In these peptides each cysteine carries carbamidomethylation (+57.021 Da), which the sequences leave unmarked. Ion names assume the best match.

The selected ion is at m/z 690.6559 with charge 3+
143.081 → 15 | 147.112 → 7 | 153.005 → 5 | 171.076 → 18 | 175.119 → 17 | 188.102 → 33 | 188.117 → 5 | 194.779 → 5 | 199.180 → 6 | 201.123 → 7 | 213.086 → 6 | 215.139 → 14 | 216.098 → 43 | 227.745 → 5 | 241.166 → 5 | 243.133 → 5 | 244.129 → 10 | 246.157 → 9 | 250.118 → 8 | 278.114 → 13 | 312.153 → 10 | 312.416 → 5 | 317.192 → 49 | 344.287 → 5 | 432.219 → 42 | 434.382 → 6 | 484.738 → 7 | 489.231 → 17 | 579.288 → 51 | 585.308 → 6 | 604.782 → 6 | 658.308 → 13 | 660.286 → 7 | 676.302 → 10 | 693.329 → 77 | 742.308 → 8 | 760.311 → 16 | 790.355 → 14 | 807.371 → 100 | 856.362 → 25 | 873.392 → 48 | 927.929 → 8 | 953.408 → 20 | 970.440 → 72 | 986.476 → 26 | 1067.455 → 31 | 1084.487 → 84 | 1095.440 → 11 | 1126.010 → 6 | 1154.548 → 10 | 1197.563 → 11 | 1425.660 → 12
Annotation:
- y1 +R, 175.119
- y2 +A, 246.157
- y3 +A, 317.192
- y4 +D, 432.219
- y5 +F, 579.288
- y6 +N, 693.329
- y7 +N, 807.371
- y8 +Y, 970.440
- y9 +N, 1084.487
- y10 +I, 1197.563
- y12 +DL, 1425.660
- y16^2, 927.929
- b2 +NT, 216.098
- b7, 760.311
- b8 +L, 873.392
- b9 +I, 986.476
- y6-NH3, 676.302
- y7-NH3, 790.355
- y8-NH3, 953.408
- y9-NH3, 1067.455
- b7-H2O, 742.308
- b8-NH3, 856.362
- b9-H2O^2, 484.738
- a2, 188.102
- internal-AA, 143.081
- internal-DK, 244.129
- internal-NY-CO, 250.118
- internal-NY, 278.114
ID: NTGEDKDLINYNNFDAAR
Match probability: 0.99
Elemental formula: C87H132N26O33
Calculated mass: 2068.9450 Da
Explained intensity: 82%
From protein: Outer membrane receptor for ferrienterochelin and colicins (SAMN05444388_102341, A0A1M5J1B1)
Stretches of unproven order: N1-T2, G3-K6

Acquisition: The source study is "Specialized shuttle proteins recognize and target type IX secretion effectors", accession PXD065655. Taxonomy: Flavobacterium johnsoniae. Recorded for this sample: strain: CJ1827 (streptomycin-resistant derivative of ATCC 17061); material: cell lysate; medium: Casitone Yeast Extract (CYE); extract: anti-GFP co-immunoprecipitation after DSSO cross-linking. Protease for the digest: trypsin. The spectra were recorded on Q Exactive Plus. Fragments with a clear isotope pattern were recalculated as singly charged ions.